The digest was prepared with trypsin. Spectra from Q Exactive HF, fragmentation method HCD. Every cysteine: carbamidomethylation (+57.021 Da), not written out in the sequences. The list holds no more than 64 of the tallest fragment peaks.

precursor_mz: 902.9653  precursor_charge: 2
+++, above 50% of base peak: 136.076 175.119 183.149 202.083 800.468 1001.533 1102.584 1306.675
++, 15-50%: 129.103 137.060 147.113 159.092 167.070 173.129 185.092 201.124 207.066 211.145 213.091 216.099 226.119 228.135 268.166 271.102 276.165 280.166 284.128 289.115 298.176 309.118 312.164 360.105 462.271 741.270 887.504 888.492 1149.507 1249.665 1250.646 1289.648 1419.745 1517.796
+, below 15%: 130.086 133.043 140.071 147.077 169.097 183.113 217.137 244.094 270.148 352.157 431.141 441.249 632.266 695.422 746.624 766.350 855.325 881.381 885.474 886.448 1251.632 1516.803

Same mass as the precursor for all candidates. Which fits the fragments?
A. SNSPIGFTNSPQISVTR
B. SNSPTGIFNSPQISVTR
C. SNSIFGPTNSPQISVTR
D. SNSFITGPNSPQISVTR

Selected: A, SNSPIGFTNSPQISVTR.

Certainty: 0.99
Ion assignments: y1 175.119; b2 202.083; internal-PIG 268.166; b3-H2O 271.102; y2 276.165; internal-SPI-H2O 280.166; b3 289.115; internal-SPI 298.176; y4 462.271; y7 800.468; y8 887.504; y9 1001.533; y10 1102.584; y11 1249.665; y12-NH3 1289.648; y12 1306.675; y13 1419.745; y14 1516.803; y14 M+1 1517.796